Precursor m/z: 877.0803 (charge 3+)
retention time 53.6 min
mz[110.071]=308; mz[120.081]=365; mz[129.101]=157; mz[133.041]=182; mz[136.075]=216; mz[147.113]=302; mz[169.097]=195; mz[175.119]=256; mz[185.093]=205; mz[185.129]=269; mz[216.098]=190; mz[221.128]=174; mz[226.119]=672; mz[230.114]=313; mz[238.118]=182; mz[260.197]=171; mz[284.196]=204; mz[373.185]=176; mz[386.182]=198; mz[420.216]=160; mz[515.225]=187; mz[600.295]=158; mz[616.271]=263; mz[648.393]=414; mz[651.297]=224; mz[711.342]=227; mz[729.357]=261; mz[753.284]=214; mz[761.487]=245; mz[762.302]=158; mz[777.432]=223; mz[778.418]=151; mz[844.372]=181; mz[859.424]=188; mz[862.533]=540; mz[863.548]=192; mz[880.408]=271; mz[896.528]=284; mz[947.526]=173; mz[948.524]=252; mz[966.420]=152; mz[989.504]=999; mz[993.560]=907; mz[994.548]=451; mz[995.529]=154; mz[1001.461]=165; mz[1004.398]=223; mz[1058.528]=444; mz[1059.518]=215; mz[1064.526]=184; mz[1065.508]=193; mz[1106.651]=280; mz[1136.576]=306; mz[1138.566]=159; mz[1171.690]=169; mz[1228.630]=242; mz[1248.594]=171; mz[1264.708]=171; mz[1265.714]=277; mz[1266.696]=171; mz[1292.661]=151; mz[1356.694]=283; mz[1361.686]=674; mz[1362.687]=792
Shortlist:
1) TFHETLN[+0.9840]C[+57.0215]C[+57.0215]GSNTLMTLTTSVLK	90%
2) TFHETLNC[+57.0215]C[+57.0215]GSN[+0.9840]TLMTLTTSVLK	5%
PTMs: deamidation on N7, carbamidomethylation on C8 and carbamidomethylation on C9
Elemental formula: C110H181N29O39S3
Mass error: -1.6 ppm
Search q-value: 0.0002
Organism: Bos taurus
Measured neutral mass: 2628.219 Da
Stretches of unproven order: T1-H3, C9-T13, T18-V21
Identified fragments (best match):
mz[110.071]=308 (imm. H); mz[120.081]=365 (imm. F); mz[129.101]=157 (y1-H2O); mz[133.041]=182 (imm. C(cam)); mz[136.075]=216 (?); mz[147.113]=302 (y1); mz[169.097]=195 (?); mz[175.119]=256 (?); mz[185.093]=205 (?); mz[185.129]=269 (?); mz[216.098]=190 (?); mz[221.128]=174 (a2); mz[226.119]=672 (?); mz[230.114]=313 (?); mz[238.118]=182 (?); mz[260.197]=171 (y2); mz[284.196]=204 (?); mz[373.185]=176 (?); mz[386.182]=198 (b3); mz[420.216]=160 (?); mz[515.225]=187 (b4); mz[600.295]=158 (?); mz[616.271]=263 (b5); mz[648.393]=414 (y6); mz[651.297]=224 (?); mz[711.342]=227 (b6-H2O); mz[729.357]=261 (b6); mz[753.284]=214 (b13-H2O^2); mz[761.487]=245 (y7); mz[762.302]=158 (b13^2); mz[777.432]=223 (?); mz[778.418]=151 (?); mz[844.372]=181 (b7); mz[859.424]=188 (?); mz[862.533]=540 (y8); mz[863.548]=192 (?); mz[880.408]=271 (?); mz[896.528]=284 (?); mz[947.526]=173 (?); mz[948.524]=252 (?); mz[966.420]=152 (?); mz[989.504]=999 (?); mz[993.560]=907 (y9); mz[994.548]=451 (?); mz[995.529]=154 (?); mz[1001.461]=165 (?); mz[1004.398]=223 (b8); mz[1058.528]=444 (?); mz[1059.518]=215 (?); mz[1064.526]=184 (?); mz[1065.508]=193 (?); mz[1106.651]=280 (y10); mz[1136.576]=306 (?); mz[1138.566]=159 (?); mz[1171.690]=169 (?); mz[1228.630]=242 (?); mz[1248.594]=171 (?); mz[1264.708]=171 (?); mz[1265.714]=277 (?); mz[1266.696]=171 (?); mz[1292.661]=151 (?); mz[1356.694]=283 (?); mz[1361.686]=674 (?); mz[1362.687]=792 (?)

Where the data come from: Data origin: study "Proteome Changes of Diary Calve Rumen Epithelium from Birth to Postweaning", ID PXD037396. The sample analysed here came from Bos taurus. Conditions of this sample: strain: Holstein; material: rumen epithelium. The protein sample was treated with trypsin for digestion. Note that the data were acquired on Q Exactive HF with HCD fragmentation.